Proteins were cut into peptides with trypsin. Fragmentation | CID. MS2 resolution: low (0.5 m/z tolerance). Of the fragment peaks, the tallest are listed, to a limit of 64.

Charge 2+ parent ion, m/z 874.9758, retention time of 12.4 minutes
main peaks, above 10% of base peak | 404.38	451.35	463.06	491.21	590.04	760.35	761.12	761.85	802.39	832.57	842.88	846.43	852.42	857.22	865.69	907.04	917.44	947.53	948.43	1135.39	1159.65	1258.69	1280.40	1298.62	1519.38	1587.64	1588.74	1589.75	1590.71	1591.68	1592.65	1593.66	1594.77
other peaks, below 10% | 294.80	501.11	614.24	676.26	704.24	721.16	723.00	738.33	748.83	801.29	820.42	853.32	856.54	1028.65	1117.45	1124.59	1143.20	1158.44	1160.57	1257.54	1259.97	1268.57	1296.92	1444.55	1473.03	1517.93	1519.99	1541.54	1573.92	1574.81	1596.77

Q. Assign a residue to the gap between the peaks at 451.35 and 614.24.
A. For a gap of 162.89, the match is tyrosine (Y), with residue mass 163.06.

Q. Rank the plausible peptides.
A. (itraq8)-WVNQDSTYK(itraq8) (99%)

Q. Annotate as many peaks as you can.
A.
ion	m/z
y4	802.39
y7	1159.65
b5	947.53
b1	491.21
y8	1258.69
b4	832.57
y1	451.35
b8	1298.62
y5	917.44
b5 13C	948.43
b7	1135.39
y2	614.24
y6-NH3	1028.65
b7-H2O	1117.45
y7 13C	1160.57
a3	676.26
b3	704.24

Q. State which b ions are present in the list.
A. b1, b3, b4, b5, b7 and b8.

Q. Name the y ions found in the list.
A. y1, y2, y4, y5, y7 and y8.

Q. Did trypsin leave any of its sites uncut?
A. None present.

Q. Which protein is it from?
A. Large ribosomal subunit protein eL15A (RPL15A, P05748), residues 120 to 128 (not unique: other genes encoding it, 1).